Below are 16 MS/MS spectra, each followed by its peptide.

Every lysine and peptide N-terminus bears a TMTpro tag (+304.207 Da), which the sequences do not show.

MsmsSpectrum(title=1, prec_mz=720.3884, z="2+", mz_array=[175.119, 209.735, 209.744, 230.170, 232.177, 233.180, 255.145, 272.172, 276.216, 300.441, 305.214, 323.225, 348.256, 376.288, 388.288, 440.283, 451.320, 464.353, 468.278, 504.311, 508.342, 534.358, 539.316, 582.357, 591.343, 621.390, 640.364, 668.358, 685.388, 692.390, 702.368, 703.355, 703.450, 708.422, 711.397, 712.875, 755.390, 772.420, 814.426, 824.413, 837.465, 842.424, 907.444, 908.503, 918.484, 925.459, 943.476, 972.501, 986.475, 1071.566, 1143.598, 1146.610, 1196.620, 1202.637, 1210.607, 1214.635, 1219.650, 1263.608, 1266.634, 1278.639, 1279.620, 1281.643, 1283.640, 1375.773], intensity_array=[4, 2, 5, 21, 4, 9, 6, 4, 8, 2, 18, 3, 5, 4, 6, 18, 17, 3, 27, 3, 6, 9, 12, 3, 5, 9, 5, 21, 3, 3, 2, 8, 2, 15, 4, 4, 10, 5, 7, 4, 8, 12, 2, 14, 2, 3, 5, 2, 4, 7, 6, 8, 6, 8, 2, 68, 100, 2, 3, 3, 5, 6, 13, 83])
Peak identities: 305.214 = intact tag, 440.283 = a1, 451.320 = y1, 468.278 = b1, 534.358 = y2-CH4SO, 539.316 = b2, 621.390 = y3-CH4SO, 640.364 = a3, 668.358 = b3, 685.388 = y3, 708.422 = y4-CH4SO, 755.390 = b4, 772.420 = y4, 814.426 = a5, 824.413 = b5-H2O, 837.465 = y5-CH4SO, 842.424 = b5, 908.503 = y6-CH4SO, 925.459 = b6-CH4SO, 972.501 = y6
Proposed peptide: YAESSM(+15.99)K (99%)
Error: -0.0 ppm

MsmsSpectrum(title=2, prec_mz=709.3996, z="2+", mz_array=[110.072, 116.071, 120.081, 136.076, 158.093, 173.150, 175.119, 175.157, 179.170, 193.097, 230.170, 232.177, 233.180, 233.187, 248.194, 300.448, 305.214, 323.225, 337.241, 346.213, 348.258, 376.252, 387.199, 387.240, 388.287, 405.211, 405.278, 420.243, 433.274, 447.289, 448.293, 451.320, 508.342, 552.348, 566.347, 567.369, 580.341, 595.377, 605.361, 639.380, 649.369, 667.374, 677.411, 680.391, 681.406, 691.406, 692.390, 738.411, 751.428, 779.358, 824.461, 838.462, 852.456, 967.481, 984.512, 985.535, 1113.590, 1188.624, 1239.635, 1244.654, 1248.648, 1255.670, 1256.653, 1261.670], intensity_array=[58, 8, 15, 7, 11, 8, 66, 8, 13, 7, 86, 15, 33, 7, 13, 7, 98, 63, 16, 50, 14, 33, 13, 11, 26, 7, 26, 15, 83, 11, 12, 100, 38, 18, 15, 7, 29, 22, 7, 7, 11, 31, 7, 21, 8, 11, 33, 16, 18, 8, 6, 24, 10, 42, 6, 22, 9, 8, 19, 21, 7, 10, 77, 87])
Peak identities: 120.081 = imm F, 305.214 = intact tag, 405.278 = a1, 433.274 = b1, 451.320 = y1, 552.348 = a2, 566.347 = y2, 580.341 = b2, 639.380 = a3, 649.369 = b3-H2O, 667.374 = b3, 680.391 = y3, 738.411 = b4, 751.428 = y4, 824.461 = a5, 838.462 = y5, 852.456 = b5, 967.481 = b6, 985.535 = y6
Proposed peptide: QFSANDK (99%)
Error: -0.8 ppm

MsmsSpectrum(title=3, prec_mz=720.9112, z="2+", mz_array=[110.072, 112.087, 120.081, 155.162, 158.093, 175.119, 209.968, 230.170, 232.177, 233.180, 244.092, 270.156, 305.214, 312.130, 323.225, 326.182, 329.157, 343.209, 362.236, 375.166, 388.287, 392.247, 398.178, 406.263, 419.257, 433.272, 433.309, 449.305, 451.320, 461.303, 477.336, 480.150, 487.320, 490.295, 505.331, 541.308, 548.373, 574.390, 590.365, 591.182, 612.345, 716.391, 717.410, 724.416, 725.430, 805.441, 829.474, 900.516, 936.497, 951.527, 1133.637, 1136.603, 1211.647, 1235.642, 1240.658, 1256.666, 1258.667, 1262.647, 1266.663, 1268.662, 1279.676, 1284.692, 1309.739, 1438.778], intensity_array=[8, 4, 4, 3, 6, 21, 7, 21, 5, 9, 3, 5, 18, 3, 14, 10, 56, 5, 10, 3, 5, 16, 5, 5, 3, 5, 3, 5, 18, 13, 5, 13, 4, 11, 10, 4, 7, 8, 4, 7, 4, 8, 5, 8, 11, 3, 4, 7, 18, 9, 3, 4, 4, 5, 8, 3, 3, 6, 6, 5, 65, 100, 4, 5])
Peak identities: 112.087 = imm R-NH3, 158.093 = y1-NH3, 175.119 = y1, 305.214 = intact tag, 326.182 = y3-NH3, 343.209 = y3, 362.236 = b1, 419.257 = b2, 490.295 = b3, 541.308 = y5, 612.345 = y6, 716.391 = b5, 725.430 = y7, 829.474 = b6, 900.516 = b7, 951.527 = y9
Proposed peptide: GGAPELAPTPAR (99%)
Error: +1.5 ppm

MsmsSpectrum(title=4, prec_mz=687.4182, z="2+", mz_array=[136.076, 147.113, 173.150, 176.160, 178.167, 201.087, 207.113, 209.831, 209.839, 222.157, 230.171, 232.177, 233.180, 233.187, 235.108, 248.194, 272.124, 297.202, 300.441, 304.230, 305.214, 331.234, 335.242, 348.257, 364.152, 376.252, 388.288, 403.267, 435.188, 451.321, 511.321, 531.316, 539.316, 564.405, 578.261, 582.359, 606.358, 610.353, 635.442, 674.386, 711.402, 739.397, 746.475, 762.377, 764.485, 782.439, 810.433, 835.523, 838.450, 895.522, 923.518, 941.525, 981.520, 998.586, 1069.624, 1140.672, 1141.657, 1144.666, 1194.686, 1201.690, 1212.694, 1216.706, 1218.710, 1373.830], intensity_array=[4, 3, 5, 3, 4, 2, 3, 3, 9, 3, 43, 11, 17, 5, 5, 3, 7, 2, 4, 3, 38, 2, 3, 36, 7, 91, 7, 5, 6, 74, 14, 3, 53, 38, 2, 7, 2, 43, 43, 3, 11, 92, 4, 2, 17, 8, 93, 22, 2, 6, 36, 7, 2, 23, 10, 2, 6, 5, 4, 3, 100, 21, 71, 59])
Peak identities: 136.076 = imm Y, 201.087 = internal AE, 207.113 = internal YA-CO, 235.108 = internal YA, 272.124 = internal AEA, 305.214 = intact tag, 348.257 = a1, 364.152 = internal YAE, 376.252 = b1, 435.188 = internal YAEA, 451.321 = y1, 511.321 = a2, 539.316 = b2, 564.405 = y2, 582.359 = a3, 610.353 = b3, 635.442 = y3, 711.402 = a4, 739.397 = b4, 746.475 = y4-H2O, 764.485 = y4, 782.439 = a5, 810.433 = b5, 835.523 = y5, 895.522 = a6, 923.518 = b6, 998.586 = y6, 1373.830 = p
Proposed peptide: AYAEALK (99%)
Error: +0.5 ppm

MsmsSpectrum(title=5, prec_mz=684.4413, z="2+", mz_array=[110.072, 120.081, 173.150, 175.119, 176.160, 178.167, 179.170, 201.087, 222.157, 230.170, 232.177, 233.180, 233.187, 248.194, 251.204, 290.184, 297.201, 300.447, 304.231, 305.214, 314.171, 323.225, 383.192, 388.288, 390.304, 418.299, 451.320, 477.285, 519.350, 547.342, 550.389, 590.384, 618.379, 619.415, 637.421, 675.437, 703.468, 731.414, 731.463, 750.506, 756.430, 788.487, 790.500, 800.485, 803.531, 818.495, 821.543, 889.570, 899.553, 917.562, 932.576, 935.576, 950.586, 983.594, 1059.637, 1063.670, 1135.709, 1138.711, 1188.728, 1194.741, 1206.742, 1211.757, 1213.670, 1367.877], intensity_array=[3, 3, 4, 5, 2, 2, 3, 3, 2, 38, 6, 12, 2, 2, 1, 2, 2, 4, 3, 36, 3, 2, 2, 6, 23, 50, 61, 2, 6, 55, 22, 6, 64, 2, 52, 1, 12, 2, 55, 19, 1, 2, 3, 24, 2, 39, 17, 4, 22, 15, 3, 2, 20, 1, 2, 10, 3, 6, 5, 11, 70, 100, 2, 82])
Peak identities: 201.087 = internal EA, 305.214 = intact tag, 314.171 = internal EAL, 390.304 = a1, 418.299 = b1, 451.320 = y1, 519.350 = a2, 547.342 = b2, 550.389 = y2, 590.384 = a3, 618.379 = b3, 619.415 = y3-H2O, 637.421 = y3, 675.437 = p-H2O²⁺, 703.468 = a4, 731.463 = b4, 750.506 = y4, 790.500 = a5, 800.485 = b5-H2O, 803.531 = y5-H2O, 818.495 = b5, 821.543 = y5, 889.570 = a6, 899.553 = b6-H2O, 917.562 = b6, 932.576 = y6-H2O, 950.586 = y6, 1367.877 = p
Proposed peptide: LEALSVK (99%)
Error: -0.0 ppm

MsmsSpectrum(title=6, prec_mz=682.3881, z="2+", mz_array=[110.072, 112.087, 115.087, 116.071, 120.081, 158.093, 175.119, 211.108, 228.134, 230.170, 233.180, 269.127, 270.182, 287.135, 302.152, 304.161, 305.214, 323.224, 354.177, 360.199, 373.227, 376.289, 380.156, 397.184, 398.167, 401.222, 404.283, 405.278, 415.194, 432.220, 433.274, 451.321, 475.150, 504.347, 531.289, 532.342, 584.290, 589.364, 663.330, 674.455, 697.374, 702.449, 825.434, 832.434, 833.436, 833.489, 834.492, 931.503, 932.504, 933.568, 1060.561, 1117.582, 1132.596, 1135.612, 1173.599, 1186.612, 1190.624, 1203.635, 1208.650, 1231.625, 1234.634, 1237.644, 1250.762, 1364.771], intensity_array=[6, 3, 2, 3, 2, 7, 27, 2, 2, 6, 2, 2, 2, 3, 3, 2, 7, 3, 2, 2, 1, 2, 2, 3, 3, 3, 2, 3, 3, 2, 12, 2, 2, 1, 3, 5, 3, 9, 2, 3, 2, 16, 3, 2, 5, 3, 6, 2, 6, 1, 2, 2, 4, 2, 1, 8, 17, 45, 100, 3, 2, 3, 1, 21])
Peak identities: 112.087 = imm R-NH3, 158.093 = y1-NH3, 175.119 = y1, 270.182 = internal VGL, 287.135 = y2-NH3, 302.152 = internal GLM, 304.161 = y2, 305.214 = intact tag, 401.222 = internal VGLM, 405.278 = a1, 415.194 = y3-NH3, 432.220 = y3, 433.274 = b1, 504.347 = a2, 531.289 = y4, 532.342 = b2, 589.364 = b3, 674.455 = a4, 702.449 = b4, 832.434 = y7, 833.489 = b5, 931.503 = y8
Proposed peptide: QVGLMVQER (99%)
Error: +0.2 ppm

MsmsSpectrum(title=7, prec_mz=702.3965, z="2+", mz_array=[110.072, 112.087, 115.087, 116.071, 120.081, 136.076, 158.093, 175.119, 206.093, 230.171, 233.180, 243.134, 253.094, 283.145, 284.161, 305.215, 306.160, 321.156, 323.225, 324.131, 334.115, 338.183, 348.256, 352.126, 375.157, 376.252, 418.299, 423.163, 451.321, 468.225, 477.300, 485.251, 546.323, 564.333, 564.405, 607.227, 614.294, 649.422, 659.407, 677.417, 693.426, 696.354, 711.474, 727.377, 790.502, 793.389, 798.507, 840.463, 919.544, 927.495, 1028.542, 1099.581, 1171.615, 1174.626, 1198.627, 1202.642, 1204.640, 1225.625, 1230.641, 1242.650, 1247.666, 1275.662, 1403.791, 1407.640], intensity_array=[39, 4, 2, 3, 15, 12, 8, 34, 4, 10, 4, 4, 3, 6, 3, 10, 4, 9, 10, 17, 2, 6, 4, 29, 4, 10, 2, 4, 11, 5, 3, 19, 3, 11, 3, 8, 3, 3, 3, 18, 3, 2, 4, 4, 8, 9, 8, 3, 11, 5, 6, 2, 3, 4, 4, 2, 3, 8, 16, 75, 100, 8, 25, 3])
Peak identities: 112.087 = imm R-NH3, 120.081 = imm F, 136.076 = imm Y, 158.093 = y1-NH3, 175.119 = y1, 305.215 = intact tag, 321.156 = y2-NH3, 338.183 = y2, 348.256 = a1, 376.252 = b1, 468.225 = y3-NH3, 477.300 = b2, 485.251 = y3, 546.323 = b3-H2O, 564.333 = b3, 614.294 = y4, 649.422 = a4, 659.407 = b4-H2O, 677.417 = b4, 727.377 = y5, 790.502 = b5, 840.463 = y6, 919.544 = b6, 927.495 = y7, 1028.542 = y8, 1403.791 = p
Proposed peptide: ATSILEFYR (99%)
Error: +0.2 ppm

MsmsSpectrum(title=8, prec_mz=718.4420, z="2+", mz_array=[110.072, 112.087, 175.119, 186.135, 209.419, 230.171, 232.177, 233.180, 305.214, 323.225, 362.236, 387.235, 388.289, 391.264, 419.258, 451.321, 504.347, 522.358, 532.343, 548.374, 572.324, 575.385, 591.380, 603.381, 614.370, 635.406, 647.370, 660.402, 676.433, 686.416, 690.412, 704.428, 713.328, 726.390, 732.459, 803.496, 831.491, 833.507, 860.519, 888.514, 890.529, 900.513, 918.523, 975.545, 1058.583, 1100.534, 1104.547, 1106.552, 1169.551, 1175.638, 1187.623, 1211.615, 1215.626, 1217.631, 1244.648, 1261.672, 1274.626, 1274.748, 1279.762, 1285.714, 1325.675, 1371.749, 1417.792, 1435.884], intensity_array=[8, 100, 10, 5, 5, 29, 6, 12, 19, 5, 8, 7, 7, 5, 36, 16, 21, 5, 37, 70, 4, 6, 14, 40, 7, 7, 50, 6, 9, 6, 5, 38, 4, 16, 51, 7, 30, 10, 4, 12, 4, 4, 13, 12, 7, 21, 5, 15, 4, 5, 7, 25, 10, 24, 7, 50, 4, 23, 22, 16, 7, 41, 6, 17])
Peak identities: 305.214 = intact tag, 362.236 = b1, 391.264 = a2, 419.258 = b2, 451.321 = y1, 504.347 = a3, 532.343 = b3, 548.374 = y2, 575.385 = a4, 603.381 = b4, 635.406 = y3, 676.433 = a5, 686.416 = b5-H2O, 704.428 = b5, 732.459 = y4, 833.507 = y5, 860.519 = a7, 888.514 = b7, 1435.884 = p
Proposed peptide: GGLATPSPK (99%)
Error: +0.2 ppm

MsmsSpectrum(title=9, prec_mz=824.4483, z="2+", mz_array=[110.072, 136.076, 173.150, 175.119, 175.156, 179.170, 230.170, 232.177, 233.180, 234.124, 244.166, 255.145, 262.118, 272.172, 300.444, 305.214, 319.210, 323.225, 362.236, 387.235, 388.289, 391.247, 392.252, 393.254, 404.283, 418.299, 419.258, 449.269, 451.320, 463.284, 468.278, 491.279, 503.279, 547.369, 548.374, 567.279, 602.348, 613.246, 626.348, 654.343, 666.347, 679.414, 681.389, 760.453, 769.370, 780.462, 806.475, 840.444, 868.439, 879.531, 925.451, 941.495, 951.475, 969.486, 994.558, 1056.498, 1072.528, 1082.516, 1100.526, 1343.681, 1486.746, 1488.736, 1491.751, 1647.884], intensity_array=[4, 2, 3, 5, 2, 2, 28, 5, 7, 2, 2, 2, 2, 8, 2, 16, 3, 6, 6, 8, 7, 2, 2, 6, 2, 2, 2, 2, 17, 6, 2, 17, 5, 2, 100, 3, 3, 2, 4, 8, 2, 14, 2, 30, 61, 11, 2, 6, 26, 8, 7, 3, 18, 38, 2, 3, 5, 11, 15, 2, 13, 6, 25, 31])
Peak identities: 136.076 = imm Y, 305.214 = intact tag, 362.236 = b1, 451.320 = y1, 463.284 = a2, 491.279 = b2, 548.374 = y2, 626.348 = a3, 654.343 = b3, 679.414 = y3, 769.370 = b4, 780.462 = y4, 840.444 = a5, 868.439 = b5, 879.531 = y5, 941.495 = a6, 951.475 = b6-H2O, 969.486 = b6, 994.558 = y6, 1072.528 = a7, 1082.516 = b7-H2O, 1100.526 = b7, 1647.884 = p
Proposed peptide: GEYDVTMPK (99%)
Error: -0.9 ppm

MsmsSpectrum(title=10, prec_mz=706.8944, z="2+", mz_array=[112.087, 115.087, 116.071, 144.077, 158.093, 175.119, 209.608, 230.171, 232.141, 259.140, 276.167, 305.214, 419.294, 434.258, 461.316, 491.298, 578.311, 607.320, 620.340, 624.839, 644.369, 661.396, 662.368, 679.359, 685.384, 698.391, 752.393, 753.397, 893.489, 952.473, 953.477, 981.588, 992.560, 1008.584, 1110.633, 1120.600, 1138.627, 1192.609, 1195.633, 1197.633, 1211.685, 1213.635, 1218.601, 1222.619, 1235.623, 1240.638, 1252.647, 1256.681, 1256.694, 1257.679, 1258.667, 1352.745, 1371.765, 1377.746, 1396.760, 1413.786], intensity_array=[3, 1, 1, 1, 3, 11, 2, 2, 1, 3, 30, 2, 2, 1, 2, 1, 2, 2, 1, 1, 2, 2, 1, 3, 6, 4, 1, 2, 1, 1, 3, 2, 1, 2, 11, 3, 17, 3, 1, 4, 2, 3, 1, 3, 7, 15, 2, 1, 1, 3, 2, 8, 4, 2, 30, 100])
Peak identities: 112.087 = imm R-NH3, 158.093 = y1-NH3, 175.119 = y1, 259.140 = y2-NH3, 276.167 = y2, 305.214 = intact tag, 461.316 = b1, 644.369 = b3-NH3, 661.396 = b3, 752.393 = y6, 952.473 = y8, 1008.584 = b6, 1120.600 = b7-NH3
Proposed peptide: RAEFTVETR (98%)
Error: -0.1 ppm

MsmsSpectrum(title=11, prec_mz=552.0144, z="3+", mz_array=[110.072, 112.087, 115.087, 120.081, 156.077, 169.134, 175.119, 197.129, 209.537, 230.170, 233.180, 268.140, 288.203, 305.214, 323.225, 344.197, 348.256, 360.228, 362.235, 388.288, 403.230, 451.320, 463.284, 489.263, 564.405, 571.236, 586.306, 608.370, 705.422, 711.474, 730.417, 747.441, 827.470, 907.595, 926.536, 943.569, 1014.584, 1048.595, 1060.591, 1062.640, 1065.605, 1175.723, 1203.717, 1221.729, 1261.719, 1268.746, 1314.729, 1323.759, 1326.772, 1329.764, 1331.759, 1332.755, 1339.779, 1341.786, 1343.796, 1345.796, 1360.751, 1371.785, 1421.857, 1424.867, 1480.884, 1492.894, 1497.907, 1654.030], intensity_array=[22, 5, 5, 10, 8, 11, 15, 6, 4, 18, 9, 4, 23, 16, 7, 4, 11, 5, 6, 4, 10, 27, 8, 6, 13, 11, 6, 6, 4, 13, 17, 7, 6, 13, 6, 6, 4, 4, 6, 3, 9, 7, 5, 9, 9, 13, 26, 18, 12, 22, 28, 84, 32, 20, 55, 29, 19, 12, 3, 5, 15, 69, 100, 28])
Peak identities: 112.087 = imm R-NH3, 120.081 = imm F, 305.214 = intact tag, 362.235 = b1, 451.320 = y1, 463.284 = b2, 564.405 = y2, 711.474 = y3, 730.417 = b4-NH3, 747.441 = b4, 827.470 = b5-NH3, 907.595 = y5, 926.536 = b6-NH3, 943.569 = b6, 1175.723 = a8, 1203.717 = b8, 1654.030 = p
Proposed peptide: GTQRPVFLK (90%)
Error: -0.6 ppm

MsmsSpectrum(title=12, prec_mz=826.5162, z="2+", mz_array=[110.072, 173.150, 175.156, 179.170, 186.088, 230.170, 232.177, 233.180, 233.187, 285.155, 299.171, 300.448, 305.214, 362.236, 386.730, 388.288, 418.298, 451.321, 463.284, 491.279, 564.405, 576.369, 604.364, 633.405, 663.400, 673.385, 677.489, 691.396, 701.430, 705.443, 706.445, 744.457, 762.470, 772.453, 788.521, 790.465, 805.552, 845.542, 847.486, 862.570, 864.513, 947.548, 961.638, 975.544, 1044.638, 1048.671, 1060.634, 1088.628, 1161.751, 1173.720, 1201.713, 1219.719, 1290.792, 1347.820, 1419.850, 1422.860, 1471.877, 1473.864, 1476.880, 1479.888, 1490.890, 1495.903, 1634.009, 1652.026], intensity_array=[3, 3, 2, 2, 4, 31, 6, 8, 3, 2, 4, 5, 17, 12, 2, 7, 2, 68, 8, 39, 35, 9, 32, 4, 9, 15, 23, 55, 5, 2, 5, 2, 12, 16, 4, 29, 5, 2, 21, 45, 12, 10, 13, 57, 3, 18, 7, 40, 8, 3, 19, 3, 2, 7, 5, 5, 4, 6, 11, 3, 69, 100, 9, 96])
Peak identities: 186.088 = internal GQ, 285.155 = internal VGQ, 299.171 = internal GQL, 305.214 = intact tag, 362.236 = b1, 451.321 = y1, 463.284 = a2, 491.279 = b2, 564.405 = y2, 576.369 = a3, 604.364 = b3, 663.400 = a4, 673.385 = b4-H2O, 677.489 = y3, 691.396 = b4, 762.470 = a5, 772.453 = b5-H2O, 788.521 = y4-NH3, 790.465 = b5, 805.552 = y4, 845.542 = y5-NH3, 847.486 = b6, 862.570 = y5, 947.548 = a7, 961.638 = y6, 975.544 = b7, 1048.671 = y7, 1060.634 = a8, 1088.628 = b8, 1161.751 = y8, 1173.720 = a9, 1201.713 = b9, 1290.792 = y9, 1652.026 = p
Proposed peptide: GELSVGQLLK (99%)
Error: +0.8 ppm

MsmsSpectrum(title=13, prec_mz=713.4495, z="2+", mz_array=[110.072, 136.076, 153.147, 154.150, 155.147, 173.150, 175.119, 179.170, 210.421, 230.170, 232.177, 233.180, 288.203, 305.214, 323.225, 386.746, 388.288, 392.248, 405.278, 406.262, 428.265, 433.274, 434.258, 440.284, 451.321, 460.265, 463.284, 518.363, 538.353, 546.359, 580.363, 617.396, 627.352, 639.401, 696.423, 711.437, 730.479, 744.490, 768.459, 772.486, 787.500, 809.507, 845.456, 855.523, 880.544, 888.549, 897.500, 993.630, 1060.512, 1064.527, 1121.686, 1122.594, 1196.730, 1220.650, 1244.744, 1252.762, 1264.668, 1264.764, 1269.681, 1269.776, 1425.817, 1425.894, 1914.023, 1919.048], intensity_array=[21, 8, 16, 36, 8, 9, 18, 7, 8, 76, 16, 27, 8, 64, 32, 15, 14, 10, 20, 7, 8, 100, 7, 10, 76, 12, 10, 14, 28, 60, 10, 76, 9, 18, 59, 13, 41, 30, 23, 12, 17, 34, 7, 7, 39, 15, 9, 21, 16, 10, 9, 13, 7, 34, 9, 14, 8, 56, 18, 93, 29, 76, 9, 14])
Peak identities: 305.214 = intact tag, 405.278 = a1, 433.274 = b1, 451.321 = y1, 518.363 = a2, 538.353 = y2, 546.359 = b2, 617.396 = b3, 639.401 = y3, 696.423 = y4, 730.479 = b4, 787.500 = b5, 809.507 = y5, 880.544 = y6, 888.549 = b6, 993.630 = y7, 1425.894 = p
Proposed peptide: QIALGTSK (99%)
Error: -0.3 ppm

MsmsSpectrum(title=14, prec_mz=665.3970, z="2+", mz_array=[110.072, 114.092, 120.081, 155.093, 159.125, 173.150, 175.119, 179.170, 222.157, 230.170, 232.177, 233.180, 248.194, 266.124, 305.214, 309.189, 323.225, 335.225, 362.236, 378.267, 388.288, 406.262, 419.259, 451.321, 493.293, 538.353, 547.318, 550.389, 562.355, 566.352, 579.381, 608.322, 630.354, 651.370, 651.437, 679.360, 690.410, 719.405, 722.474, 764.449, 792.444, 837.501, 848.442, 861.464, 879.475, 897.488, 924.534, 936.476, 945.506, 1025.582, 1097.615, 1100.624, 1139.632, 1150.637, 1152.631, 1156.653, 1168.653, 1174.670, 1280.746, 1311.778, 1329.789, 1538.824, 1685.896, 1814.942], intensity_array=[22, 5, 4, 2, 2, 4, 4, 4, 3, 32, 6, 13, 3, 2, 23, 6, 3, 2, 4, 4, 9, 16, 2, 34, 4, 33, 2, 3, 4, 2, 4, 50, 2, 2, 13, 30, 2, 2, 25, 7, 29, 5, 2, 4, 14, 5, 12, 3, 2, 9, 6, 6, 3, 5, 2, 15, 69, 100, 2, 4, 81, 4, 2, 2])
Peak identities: 305.214 = intact tag, 378.267 = a1, 406.262 = b1, 419.259 = y5²⁺, 451.321 = y1, 493.293 = b2, 538.353 = y2, 608.322 = b3, 651.437 = y3, 679.360 = b4, 722.474 = y4, 764.449 = a5, 792.444 = b5, 837.501 = y5, 861.464 = b6-H2O, 879.475 = b6, 924.534 = y6, 1329.789 = p
Proposed peptide: TSDALSK (99%)
Error: -0.2 ppm

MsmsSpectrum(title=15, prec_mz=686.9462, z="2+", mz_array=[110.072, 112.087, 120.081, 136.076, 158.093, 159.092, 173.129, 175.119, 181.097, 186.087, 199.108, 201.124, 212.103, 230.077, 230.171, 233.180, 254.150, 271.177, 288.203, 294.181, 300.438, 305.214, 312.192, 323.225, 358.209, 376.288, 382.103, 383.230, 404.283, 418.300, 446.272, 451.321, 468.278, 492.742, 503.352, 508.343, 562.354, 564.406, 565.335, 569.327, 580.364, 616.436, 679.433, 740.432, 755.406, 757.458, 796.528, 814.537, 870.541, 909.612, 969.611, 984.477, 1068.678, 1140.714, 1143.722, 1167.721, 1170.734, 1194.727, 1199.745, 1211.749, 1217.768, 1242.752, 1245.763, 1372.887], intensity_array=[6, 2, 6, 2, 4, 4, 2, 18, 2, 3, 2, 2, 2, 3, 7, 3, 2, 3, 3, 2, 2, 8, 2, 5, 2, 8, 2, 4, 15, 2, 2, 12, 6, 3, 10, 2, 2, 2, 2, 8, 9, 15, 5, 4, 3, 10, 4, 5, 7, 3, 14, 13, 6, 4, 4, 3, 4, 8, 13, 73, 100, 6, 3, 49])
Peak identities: 112.087 = imm R-NH3, 158.093 = y1-NH3, 175.119 = y1, 271.177 = y2-NH3, 288.203 = y2, 294.181 = internal LPT-H2O, 305.214 = intact tag, 312.192 = internal LPT, 358.209 = y3-NH3, 376.288 = a1, 383.230 = internal PTLA, 404.283 = b1, 446.272 = y4, 503.352 = b2, 616.436 = b3, 740.432 = y7-NH3, 757.458 = y7, 796.528 = b5-H2O, 814.537 = b5, 870.541 = y8, 909.612 = b6-H2O, 969.611 = y9, 1372.887 = p
Proposed peptide: VVLPTLASLR (99%)
Error: +0.3 ppm

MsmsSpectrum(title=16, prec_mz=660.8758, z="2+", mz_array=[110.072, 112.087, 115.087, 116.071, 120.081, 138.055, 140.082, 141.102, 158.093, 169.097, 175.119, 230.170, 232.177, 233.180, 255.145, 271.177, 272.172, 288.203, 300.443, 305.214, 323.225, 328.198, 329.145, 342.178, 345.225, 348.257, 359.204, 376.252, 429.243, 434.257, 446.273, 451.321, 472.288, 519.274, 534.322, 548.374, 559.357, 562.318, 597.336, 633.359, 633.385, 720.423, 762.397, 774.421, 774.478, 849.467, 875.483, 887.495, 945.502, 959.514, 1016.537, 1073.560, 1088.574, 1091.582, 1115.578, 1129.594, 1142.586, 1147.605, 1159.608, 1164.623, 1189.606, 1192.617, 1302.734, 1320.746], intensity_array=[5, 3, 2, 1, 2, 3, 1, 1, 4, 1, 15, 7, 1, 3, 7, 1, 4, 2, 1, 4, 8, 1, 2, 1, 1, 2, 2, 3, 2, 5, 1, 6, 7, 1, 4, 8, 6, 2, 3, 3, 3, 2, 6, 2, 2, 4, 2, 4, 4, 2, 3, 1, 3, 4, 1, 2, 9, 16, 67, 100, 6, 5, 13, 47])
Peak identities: 112.087 = imm R-NH3, 158.093 = y1-NH3, 175.119 = y1, 255.145 = y2-NH3, 272.172 = y2, 305.214 = intact tag, 342.178 = y3-NH3, 348.257 = a1, 359.204 = y3, 376.252 = b1, 472.288 = y4, 534.322 = b3, 633.385 = b4, 720.423 = b5, 849.467 = b6, 945.502 = y9, 1320.746 = p
Proposed peptide: ASAVSELSPR (90%)
Error: +0.1 ppm
Likely co-fragmented peptide: EQAELTGLR/2 at m/z 660.88, with 288.203 = y2, 345.225 = y3, 446.273 = y4, 559.357 = y5, 562.318 = b2, 762.397 = b4, 875.483 = b5, 887.495 = y8

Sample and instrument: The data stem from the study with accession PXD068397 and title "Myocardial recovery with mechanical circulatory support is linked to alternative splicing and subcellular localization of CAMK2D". The origin of the sample is Homo sapiens. Protease: trypsin. Measured on Q Exactive HF-X. These are deconvoluted peaks, so an ion of higher charge, the precursor included, can appear at its 1+ m/z.